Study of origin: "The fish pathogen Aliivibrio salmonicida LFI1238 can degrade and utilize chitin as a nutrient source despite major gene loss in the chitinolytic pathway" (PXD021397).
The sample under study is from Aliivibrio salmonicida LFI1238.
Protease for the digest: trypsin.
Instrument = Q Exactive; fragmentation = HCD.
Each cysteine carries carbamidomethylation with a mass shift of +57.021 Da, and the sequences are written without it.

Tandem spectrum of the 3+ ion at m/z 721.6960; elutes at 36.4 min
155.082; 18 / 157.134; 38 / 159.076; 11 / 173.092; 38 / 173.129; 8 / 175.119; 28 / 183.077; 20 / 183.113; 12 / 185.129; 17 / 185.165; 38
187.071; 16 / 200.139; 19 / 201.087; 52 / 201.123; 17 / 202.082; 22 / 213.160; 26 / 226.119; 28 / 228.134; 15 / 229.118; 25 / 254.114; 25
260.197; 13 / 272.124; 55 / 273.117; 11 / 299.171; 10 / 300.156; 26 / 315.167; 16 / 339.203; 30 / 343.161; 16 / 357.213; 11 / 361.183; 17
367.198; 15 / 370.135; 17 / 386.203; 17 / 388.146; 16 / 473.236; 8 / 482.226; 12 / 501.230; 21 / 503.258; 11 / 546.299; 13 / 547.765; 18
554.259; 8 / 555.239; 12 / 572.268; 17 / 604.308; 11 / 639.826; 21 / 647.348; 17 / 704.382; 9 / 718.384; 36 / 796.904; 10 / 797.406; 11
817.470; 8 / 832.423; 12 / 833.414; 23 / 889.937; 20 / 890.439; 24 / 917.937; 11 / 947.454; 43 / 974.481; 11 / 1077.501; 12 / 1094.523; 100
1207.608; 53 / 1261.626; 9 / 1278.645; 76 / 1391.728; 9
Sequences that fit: {"EAAIDASNIAIFNDATGKADR": "secure"}
Modifications: none | Error: +2.7 ppm | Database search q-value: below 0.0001 | Protein match: Large ribosomal subunit protein uL24 (rplX, B6EPT6) | Species: Aliivibrio salmonicida | Observed mass: 2162.066 Da | Order taken from the database: E1-A2, S7-N8, G17-K18, A19-D20
Identified fragments:
155.082; 18 = ? / 157.134; 38 = int AI-CO / 159.076; 11 = int AS / 173.092; 38 = a2 / 173.129; 8 = ? / 175.119; 28 = y1 / 183.077; 20 = b2-H2O / 183.113; 12 = ? / 185.129; 17 = int AI / 185.165; 38 = ?
187.071; 16 = int DA / 200.139; 19 = int KA / 201.087; 52 = b2 / 201.123; 17 = int ID-CO / 202.082; 22 = int SN / 213.160; 26 = ? / 226.119; 28 = ? / 228.134; 15 = int NI / 229.118; 25 = int ID / 254.114; 25 = b3-H2O
260.197; 13 = ? / 272.124; 55 = b3 / 273.117; 11 = y2-NH3 / 299.171; 10 = int NIA / 300.156; 26 = int AID / 315.167; 16 = int SNI / 339.203; 30 = ? / 343.161; 16 = ? / 357.213; 11 = ? / 361.183; 17 = y3
367.198; 15 = b4-H2O / 370.135; 17 = ? / 386.203; 17 = int ASNI / 388.146; 16 = int DASN / 473.236; 8 = ? / 482.226; 12 = b5-H2O / 501.230; 21 = ? / 503.258; 11 = ? / 546.299; 13 = y5 / 547.765; 18 = y10^2
554.259; 8 = ? / 555.239; 12 = ? / 572.268; 17 = ? / 604.308; 11 = y11^2 / 639.826; 21 = y12^2 / 647.348; 17 = y6 / 704.382; 9 = ? / 718.384; 36 = y7 / 796.904; 10 = y15^2 / 797.406; 11 = y15^2 M+1
817.470; 8 = ? / 832.423; 12 = y16^2 / 833.414; 23 = y8 / 889.937; 20 = y17^2 / 890.439; 24 = y17^2 M+1 / 917.937; 11 = ? / 947.454; 43 = y9 / 974.481; 11 = ? / 1077.501; 12 = y10-NH3 / 1094.523; 100 = y10
1207.608; 53 = y11 / 1261.626; 9 = y12-NH3 / 1278.645; 76 = y12 / 1391.728; 9 = y13